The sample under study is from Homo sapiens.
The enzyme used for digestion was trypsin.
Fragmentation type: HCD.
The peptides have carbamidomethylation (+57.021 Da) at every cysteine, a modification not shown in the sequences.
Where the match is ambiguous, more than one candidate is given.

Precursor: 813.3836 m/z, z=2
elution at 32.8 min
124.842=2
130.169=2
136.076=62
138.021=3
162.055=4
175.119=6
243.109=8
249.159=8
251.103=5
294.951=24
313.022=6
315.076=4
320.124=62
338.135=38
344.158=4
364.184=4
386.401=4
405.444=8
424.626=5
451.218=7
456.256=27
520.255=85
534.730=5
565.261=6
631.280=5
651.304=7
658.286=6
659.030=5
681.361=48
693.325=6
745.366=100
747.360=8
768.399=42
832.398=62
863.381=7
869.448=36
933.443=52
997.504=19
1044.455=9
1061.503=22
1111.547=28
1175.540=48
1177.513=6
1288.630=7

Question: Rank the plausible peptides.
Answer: SSYLNQTSPQPTM[Oxidation]R - 99%

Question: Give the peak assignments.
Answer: 136.076 is imm(Y); 175.119 is y1; 243.109 is int(NQ); 251.103 is int(SY); 320.124 is b3-H2O; 338.135 is b3; 344.158 is int(NQT); 364.184 is int(SYL); 451.218 is b4; 456.256 is y4-CH4SO; 520.255 is y4; 565.261 is b5; 631.280 is y5-NH3; 693.325 is b6; 745.366 is y6; 768.399 is y7-CH4SO; 832.398 is y7; 863.381 is b8-H2O; 869.448 is y8-CH4SO; 933.443 is y8; 997.504 is y9-CH4SO; 1061.503 is y9; 1111.547 is y10-CH4SO; 1175.540 is y10; 1288.630 is y11

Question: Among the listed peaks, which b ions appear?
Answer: b3, b4, b5 and b6.

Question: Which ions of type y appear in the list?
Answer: y1, y4, y6, y7, y8, y9, y10 and y11.

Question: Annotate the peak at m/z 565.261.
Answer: The ion observed at m/z 565.261 is b5. It represents the first 5 residues (SSYLN), charge 1+.

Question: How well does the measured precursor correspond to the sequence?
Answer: Theoretical m/z 813.3830; mass error +0.7 ppm.